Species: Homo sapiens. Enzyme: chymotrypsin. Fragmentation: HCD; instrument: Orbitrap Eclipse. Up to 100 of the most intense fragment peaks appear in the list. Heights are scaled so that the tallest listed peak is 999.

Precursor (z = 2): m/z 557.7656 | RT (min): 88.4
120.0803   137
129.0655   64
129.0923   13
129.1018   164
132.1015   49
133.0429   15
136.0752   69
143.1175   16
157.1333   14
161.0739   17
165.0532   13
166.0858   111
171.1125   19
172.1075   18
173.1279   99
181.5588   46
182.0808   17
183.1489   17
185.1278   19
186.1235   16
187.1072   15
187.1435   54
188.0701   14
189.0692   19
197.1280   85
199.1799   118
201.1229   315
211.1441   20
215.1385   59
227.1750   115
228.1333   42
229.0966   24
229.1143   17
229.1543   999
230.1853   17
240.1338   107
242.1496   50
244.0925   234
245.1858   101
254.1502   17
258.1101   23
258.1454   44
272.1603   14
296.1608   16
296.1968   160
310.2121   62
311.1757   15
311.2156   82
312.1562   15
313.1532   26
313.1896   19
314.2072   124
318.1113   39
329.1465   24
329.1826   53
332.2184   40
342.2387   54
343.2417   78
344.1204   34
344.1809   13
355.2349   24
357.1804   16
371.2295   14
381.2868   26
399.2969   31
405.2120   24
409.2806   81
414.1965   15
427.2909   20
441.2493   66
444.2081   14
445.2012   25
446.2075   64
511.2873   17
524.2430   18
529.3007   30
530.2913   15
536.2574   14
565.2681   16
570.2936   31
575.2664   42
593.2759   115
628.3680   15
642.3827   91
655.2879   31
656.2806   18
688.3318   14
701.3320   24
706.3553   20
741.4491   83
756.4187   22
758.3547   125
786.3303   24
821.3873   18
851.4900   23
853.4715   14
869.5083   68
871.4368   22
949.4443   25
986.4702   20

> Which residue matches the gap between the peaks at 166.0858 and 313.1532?
Peak-to-peak difference 147.0674; matches phenylalanine (F), residue mass 147.0684.

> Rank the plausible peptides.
{"GADIGMEKFF": "confident, 99%"}

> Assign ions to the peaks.
120.0803 = imm. F, 129.0655 = b2+, 166.0858 = y1+, 244.0925 = b3+, 313.1532 = y2+, 329.1826 = a4+, 357.1804 = b4+, 414.1965 = b5+, 441.2493 = y3+, 570.2936 = y4+, 701.3320 = y5+, 758.3547 = y6+, 871.4368 = y7+, 949.4443 = b9+, 986.4702 = y8+

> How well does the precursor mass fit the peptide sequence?
We calculate m/z 557.7655, so the error is +0.1 ppm.

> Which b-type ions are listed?
b2, b3, b4, b5 and b9.

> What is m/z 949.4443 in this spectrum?
m/z 949.4443 is assigned as b9+, that is, the first 9 residues (GADIGMEKF), charge 1+.